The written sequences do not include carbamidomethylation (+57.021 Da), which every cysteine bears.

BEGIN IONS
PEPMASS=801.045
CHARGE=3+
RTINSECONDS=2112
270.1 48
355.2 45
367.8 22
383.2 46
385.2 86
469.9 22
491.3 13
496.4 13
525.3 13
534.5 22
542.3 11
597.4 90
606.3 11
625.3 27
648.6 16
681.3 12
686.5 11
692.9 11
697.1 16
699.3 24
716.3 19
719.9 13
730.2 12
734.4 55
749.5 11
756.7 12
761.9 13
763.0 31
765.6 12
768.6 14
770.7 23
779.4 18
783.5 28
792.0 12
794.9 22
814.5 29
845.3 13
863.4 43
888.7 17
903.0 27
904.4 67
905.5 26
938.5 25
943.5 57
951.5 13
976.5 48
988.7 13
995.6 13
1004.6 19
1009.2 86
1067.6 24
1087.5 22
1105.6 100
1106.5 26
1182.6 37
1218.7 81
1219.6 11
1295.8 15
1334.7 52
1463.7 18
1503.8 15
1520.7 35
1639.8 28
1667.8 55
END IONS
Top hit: DRAVWADEYLDEGFHPDPLR [0.99]
Theoretical neutral mass: 2400.1135 Da
Cleavages seen: 13 of 19
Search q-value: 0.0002
Fragment ions: y6 2+ = 367.8, y3 = 385.2, y8 2+ = 469.9, y9 2+ = 534.5, y5 = 597.4, y11 2+ = 648.6, b6-H2O or y17-H2O 3+ = 681.3, b6 = 699.3, y12 2+ = 730.2, y6 = 734.4, y19 3+ = 763.0, b7 = 814.5, b15 2+ = 903.0, y8 = 938.5, b8 = 943.5, b16 2+ = 951.5, b17 2+ = 1009.2, y9 = 1067.6, y10 = 1182.6, y11 = 1295.8, b11 = 1334.7, b12 = 1463.7, b13 = 1520.7, b14 = 1667.8

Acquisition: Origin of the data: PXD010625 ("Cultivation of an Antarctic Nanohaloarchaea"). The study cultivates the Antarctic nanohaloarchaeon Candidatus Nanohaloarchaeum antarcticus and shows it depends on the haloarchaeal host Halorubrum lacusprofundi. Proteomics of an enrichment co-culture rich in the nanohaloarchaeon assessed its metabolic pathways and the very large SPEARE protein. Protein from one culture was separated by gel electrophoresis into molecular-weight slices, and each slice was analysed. The sample: run type: fraction series; organism: Candidatus Nanohaloarchaeum antarcticus with Halorubrum lacusprofundi (enrichment co-culture); material: cells (whole cell protein extract); extract: SDS-PAGE gel slice, in-gel trypsin digest; fraction: gel slice 95-175 kDa. Protease: trypsin. The mass spectrometer used for acquisition was Orbitrap Fusion Lumos. Low-resolution MS/MS; allow 0.5 m/z on fragment masses.